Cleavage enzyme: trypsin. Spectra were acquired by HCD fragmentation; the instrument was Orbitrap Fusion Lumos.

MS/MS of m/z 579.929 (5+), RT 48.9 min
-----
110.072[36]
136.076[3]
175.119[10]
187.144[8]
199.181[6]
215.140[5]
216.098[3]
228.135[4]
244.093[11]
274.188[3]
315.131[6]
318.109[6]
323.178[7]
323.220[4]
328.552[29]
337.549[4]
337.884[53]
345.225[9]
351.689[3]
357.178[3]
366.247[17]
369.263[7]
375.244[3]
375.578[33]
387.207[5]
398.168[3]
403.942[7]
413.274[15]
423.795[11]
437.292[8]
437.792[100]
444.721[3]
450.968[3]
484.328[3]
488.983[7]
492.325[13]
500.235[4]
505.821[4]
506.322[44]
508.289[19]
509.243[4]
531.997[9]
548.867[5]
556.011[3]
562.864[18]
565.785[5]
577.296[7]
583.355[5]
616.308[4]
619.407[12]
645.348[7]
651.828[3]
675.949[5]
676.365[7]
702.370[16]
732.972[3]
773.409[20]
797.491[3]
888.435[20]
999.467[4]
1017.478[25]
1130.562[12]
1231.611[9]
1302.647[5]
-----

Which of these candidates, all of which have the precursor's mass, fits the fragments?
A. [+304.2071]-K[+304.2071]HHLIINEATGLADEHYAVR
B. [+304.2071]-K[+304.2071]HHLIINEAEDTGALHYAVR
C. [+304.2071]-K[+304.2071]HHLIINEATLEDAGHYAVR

Candidate C. b and y ions matched to peaks: 26 for A, 24 for B and 34 for C.

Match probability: 99%
Peak labels: 110.072 H immonium, 136.076 Y immonium, 175.119 y1, 187.144 int TL-28, 215.140 int TL, 216.098 int NE-28, 228.135 int IN, 244.093 int NE, 274.188 y2, 315.131 int NEA, 323.178 y5^2, 337.884 b3^3, 345.225 y3, 351.689 y6^2, 357.178 int INE, 369.263 b1^2, 375.578 b4^3, 387.207 y7^2, 413.274 b5^3, 437.792 b2^2, 444.721 y8^2, 450.968 b6^3, 488.983 b7^3, 500.235 y9-18^2, 506.322 b3^2, 508.289 y4, 509.243 y9^2, 531.997 b8^3, 562.864 b4^2, 565.785 y10^2, 616.308 y11^2, 619.407 b5^2, 645.348 y5, 651.828 y12^2, 675.949 b6^2, 702.370 y6, 732.972 b7^2, 773.409 y7, 797.491 b8^2, 888.435 y8, 999.467 y9-18, 1017.478 y9, 1130.562 y10, 1231.611 y11, 1302.647 y12